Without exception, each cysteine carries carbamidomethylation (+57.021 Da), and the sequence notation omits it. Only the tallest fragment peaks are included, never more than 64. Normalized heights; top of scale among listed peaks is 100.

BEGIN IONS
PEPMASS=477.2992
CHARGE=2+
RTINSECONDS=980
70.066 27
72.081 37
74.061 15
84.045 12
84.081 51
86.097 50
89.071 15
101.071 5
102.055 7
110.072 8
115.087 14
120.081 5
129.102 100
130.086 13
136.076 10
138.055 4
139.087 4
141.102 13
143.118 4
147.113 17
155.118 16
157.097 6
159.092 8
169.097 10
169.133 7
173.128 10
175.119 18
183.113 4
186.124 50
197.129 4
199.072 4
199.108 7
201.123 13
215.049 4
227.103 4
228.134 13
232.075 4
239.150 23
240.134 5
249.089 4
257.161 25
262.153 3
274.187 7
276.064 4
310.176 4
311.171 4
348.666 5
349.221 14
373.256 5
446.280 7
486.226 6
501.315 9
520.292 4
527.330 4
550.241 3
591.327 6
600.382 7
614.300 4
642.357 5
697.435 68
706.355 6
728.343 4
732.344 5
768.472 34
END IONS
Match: GKAPVNLVR
Probability: 99%
PTMs: none | Elemental formula: C42H76N14O11 | Precursor mass error: +2.1 ppm | Share of listed intensity explained: 54% | Cleavages seen: 6 of 8 | Species: Coprothermobacter proteolyticus | Precursor neutral mass: 952.584 Da | Residues whose order the peaks leave open: G1-K2, N6-L7
Peaks accounted for:
70.066	immonium P
72.081	immonium V
84.081	immonium K-NH3
86.097	immonium L/I
169.097	b2-NH3+
169.133	int PV-CO
175.119	y1+
186.124	b2+
197.129	int PV
228.134	int NL
239.150	b3-H2O+
240.134	b3-NH3+
257.161	b3+
274.187	y2+
311.171	int PVN
349.221	y6++
501.315	y4+
600.382	y5+
697.435	y6+
768.472	y7+

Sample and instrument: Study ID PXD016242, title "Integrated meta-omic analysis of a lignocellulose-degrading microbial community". Sample details: organism: SEM1b microbial consortium (Ruminiclostridium thermocellum, Coprothermobacter proteolyticus, Methanothermobacter thermautotrophicus and others); material: cells from culture; medium: spruce cellulose medium; time: 23 h. enzyme=trypsin. Mass spectrometer: Q Exactive. Fragmentation method: HCD.